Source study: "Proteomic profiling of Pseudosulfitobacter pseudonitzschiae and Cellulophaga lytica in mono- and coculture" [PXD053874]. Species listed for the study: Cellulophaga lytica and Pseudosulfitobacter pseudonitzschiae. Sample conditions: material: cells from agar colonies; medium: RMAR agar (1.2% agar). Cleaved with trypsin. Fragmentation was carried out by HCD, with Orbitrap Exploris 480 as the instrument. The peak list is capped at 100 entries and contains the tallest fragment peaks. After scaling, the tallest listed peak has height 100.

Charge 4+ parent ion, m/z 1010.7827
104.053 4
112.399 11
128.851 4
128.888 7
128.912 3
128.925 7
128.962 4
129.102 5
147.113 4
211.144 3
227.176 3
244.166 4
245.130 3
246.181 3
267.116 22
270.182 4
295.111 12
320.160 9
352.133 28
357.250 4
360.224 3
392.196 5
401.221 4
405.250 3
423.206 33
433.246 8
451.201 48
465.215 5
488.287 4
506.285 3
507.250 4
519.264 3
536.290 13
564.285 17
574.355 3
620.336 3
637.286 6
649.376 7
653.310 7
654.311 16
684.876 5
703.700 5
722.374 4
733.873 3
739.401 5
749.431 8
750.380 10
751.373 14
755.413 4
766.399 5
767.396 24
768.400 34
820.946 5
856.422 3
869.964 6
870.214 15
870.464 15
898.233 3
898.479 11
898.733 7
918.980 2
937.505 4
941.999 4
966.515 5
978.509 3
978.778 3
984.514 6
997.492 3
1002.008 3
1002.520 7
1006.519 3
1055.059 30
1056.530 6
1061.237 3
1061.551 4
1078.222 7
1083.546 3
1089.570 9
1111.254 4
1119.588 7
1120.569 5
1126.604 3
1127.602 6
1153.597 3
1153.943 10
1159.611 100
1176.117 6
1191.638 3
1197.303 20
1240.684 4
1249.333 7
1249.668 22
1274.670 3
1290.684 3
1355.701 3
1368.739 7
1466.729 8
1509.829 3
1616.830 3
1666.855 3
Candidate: MYGVIPISVENKETKLEPEIEMPDVLRPEETINVK (confident)
Mass error: +3.0 ppm
Bond coverage: 17 of 34
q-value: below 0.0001
Protein: Alpha-2-macroglobulin domain protein (Celly_1124, F0RFK4)
Order not shown by the fragments: M1-Y2, P6-E10, N11-E13, T14-K15, L16-E17, I20-E21, P23-D24, V25-E30, T31-I32
Explained peaks:
m/z 104.053: immonium M
m/z 129.102: y1-H2O
m/z 147.113: y1
m/z 211.144: internal IP
m/z 246.181: y2
m/z 267.116: a2
m/z 270.182: internal GVI
m/z 295.111: b2
m/z 320.160: internal YGV
m/z 352.133: b3
m/z 360.224: y3
m/z 423.206: a4
m/z 433.246: internal YGVI
m/z 451.201: b4
m/z 536.290: a5
m/z 564.285: b5
m/z 574.355: y5
m/z 649.376: y11²⁺
m/z 703.700: y18³⁺
m/z 722.374: b13-NH3²⁺
m/z 755.413: y13²⁺
m/z 820.946: y14²⁺
m/z 941.999: y16²⁺
m/z 966.515: b17²⁺
m/z 984.514: y25³⁺
m/z 1006.519: y17²⁺
m/z 1055.059: y18²⁺
m/z 1089.570: b10
m/z 1127.602: b20-NH3²⁺
m/z 1159.611: y30³⁺
m/z 1176.117: y20²⁺
m/z 1197.303: y31³⁺
m/z 1249.333: y33³⁺
m/z 1249.668: y33³⁺+i
m/z 1290.684: y22²⁺
m/z 1509.829: y13